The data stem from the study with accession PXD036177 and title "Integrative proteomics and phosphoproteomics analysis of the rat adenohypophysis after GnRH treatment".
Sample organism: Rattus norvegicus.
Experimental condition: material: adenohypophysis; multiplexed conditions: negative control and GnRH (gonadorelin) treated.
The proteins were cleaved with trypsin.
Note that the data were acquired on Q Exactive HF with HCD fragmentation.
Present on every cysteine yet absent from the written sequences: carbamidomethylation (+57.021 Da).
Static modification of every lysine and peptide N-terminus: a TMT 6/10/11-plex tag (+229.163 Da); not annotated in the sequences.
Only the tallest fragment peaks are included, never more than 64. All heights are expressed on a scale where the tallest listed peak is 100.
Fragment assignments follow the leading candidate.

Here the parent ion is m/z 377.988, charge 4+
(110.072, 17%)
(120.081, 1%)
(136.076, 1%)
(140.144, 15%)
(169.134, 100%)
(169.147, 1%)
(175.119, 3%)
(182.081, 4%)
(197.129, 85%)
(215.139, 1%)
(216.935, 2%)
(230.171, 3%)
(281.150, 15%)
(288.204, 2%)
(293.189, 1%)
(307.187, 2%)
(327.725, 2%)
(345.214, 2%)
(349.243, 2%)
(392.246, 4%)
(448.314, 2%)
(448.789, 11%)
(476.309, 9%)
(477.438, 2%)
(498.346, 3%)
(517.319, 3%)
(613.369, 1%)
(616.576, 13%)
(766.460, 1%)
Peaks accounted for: 175.119 [y_1 +R]; 288.204 [y_2 +L]; 498.346 [y_4 +PI]; 327.725 [y_5^2 +R]; 392.246 [y_6^2 +E]; 448.789 [y_7^2 +I]; 517.319 [y_8^2 +H]; 345.214 [y_8^3]; 476.309 [b_2 +FV]; 613.369 [b_3 +H]; 307.187 [b_3^2]; 766.460 [y_6-NH3]; 349.243 [a_1]; 448.314 [a_2]; 110.072 [imm. H]; 120.081 [imm. F]; 230.171 [cleaved tag]
Call: FVHIERPILR
Certainty: 99%
PTMs: only the fixed ones | Formula: C68[13C]4H118N19[15N]O15 | Calculated monoisotopic mass: 1507.9190 Da | Taxon: Rattus norvegicus | Order not shown by the fragments: F1-V2, P7-I8